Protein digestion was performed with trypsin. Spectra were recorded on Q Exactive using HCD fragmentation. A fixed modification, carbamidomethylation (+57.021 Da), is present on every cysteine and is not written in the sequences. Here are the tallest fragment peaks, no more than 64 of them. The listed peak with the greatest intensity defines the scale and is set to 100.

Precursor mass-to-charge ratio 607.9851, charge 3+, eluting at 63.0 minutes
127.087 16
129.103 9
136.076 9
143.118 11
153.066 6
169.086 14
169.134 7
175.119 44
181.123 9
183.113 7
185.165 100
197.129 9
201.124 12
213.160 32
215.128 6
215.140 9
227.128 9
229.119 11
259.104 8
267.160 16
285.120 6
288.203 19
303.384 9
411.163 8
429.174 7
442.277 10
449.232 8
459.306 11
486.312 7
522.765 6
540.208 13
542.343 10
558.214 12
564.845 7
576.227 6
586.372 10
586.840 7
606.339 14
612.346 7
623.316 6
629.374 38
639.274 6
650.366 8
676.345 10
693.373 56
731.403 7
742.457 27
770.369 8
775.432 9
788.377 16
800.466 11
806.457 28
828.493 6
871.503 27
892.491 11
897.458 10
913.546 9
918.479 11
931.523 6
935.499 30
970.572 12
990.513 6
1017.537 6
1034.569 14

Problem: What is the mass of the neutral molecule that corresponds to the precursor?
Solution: Using (m/z − 1.00728) × 3, the mass is 1820.933 Da.

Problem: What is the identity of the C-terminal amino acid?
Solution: Arginine, R.

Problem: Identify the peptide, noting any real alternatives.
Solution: IVSGGGSTEVELSM[Oxidation]K[Carbamyl]LR (fairly confident)

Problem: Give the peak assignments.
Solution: a2+ 185.165, y5+ 693.373, y1+ 175.119, y5-CH4SO+ 629.374, b2+ 213.160, y7+ 935.499, y6+ 806.457, y6-CH4SO+ 742.457, y7-CH4SO+ 871.503, y2+ 288.203, b9+ 788.377, y8+ 1034.569, y4+ 606.339, y8-CH4SO+ 970.572, internal LS 201.124, internal EV 229.119, y7-NH3+ 918.479, y3+ 459.306, y4-CH4SO+ 542.343, y3-NH3+ 442.277, y11++ 676.345, b9-H2O+ 770.369, internal SGGG 259.104, internal LS-H2O 183.113, y8-NH3+ 1017.537

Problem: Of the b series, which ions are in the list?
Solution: b2 and b9.

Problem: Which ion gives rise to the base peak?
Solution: Peak m/z 185.165 -> a2+: the first 2 residues (IV), charge 1+, minus CO.

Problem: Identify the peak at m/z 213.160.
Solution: Peak m/z 213.160 -> b2+: the first 2 residues (IV), charge 1+.